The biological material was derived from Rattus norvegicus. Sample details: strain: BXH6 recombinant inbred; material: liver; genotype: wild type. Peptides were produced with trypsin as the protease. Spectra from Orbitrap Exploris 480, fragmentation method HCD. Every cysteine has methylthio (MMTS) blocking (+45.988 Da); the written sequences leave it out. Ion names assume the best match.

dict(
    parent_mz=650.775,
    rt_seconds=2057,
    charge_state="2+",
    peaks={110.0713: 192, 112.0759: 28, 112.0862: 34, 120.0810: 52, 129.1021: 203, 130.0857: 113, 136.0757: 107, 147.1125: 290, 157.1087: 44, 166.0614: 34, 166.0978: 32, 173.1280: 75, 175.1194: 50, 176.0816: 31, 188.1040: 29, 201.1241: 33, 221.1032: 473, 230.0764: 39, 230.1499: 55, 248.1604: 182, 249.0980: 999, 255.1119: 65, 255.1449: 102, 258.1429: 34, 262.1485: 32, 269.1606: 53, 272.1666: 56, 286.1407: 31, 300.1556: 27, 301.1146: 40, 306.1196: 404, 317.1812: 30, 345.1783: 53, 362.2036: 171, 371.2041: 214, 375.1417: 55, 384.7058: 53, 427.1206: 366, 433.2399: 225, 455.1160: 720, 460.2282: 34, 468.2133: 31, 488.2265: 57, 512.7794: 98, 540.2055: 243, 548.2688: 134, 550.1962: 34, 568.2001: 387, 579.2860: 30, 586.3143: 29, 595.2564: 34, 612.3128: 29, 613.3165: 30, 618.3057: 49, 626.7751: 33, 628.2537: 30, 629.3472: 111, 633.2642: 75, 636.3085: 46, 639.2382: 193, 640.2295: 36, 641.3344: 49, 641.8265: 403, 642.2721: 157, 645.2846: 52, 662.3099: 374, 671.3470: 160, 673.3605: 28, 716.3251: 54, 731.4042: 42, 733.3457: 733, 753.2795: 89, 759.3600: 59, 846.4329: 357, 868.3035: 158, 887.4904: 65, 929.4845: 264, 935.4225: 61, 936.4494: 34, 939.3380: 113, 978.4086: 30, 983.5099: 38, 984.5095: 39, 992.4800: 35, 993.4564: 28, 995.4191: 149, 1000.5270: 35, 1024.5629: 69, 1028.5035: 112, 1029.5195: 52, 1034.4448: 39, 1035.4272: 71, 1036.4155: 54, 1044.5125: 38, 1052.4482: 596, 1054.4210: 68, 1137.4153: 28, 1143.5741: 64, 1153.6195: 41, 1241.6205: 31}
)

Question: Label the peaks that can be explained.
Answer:
ion	m/z
y(1)	147.1125
y(2)	248.1604
y(3)	362.2036
y(4)	433.2399
y(5)	548.2688
y(6)	662.3099
y(7)	733.3457
y(8)	846.4329
y(9)	995.4191
y(10)	1052.4482
y(11)^2	595.2564
b(2)	249.0980
b(3)	306.1196
b(4)	455.1160
b(5)	568.2001
b(6)	639.2382
b(7)	753.2795
b(8)	868.3035
b(9)	939.3380
y(1)-H2O	129.1021
y(1)-NH3	130.0857
y(2)-H2O	230.1499
y(3)-NH3	345.1783
y(6)-NH3	645.2846
y(7)-NH3	716.3251
y(9)-NH3	978.4086
y(10)-H2O	1034.4448
y(10)-NH3	1035.4272
b(11)-NH3	1137.4153
a(2)	221.1032
a(4)	427.1206
a(5)	540.2055
int ND	230.0764
int AND	301.1146
imm(H)	110.0713

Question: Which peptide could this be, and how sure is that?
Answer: [Gln->pyro-Glu]-QHGCLANDANTK
Conf.: 99%

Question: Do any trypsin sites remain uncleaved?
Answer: No site was missed.

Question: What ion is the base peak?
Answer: The ion at m/z 249.0980 is b(2), corresponding to the first 2 residues (QH), charge 1+.

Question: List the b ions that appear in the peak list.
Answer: b2, b3, b4, b5, b6, b7, b8 and b9.